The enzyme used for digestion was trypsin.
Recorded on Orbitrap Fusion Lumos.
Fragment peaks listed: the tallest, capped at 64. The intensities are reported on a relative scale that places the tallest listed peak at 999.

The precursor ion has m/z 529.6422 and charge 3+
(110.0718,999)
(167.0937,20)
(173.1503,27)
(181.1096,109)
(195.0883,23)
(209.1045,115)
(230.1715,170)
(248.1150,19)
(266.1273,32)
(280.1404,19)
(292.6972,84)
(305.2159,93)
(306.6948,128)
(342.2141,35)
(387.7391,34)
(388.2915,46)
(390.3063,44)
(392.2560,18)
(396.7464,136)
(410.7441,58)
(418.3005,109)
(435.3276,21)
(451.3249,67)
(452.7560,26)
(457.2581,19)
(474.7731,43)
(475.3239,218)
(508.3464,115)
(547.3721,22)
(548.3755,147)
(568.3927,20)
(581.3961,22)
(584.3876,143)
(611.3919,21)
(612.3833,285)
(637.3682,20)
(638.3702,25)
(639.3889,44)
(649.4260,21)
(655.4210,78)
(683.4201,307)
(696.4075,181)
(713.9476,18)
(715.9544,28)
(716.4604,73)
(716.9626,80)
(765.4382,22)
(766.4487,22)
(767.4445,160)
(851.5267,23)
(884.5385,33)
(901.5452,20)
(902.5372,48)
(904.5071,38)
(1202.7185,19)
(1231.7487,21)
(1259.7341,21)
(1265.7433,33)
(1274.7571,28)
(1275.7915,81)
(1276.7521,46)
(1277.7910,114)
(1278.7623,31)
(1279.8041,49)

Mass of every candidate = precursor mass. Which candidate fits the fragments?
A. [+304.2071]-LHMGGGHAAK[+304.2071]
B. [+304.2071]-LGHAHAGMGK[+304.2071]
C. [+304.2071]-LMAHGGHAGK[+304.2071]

B, namely [+304.2071]-LGHAHAGMGK[+304.2071]. Compare the matched b and y ions: 2 for A, 15 for B and 3 for C.

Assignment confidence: 99%
Identified fragments: [(110.07, "imm. H"), (167.09, "internal GH-CO"), (181.11, "internal HA-CO"), (195.09, "internal GH"), (209.10, "internal HA"), (266.13, "internal GHA"), (280.14, "internal AHA"), (305.22, "cleaved tag"), (306.69, "b3++"), (342.21, "b4++"), (390.31, "a1"), (410.74, "b5++"), (418.30, "b1"), (451.32, "y1"), (452.76, "y6++"), (474.77, "b7++"), (475.32, "b2"), (508.35, "y2"), (584.39, "a3"), (612.38, "b3"), (639.39, "y3"), (655.42, "a4"), (683.42, "b4"), (696.41, "y4"), (767.44, "y5"), (904.51, "y6")]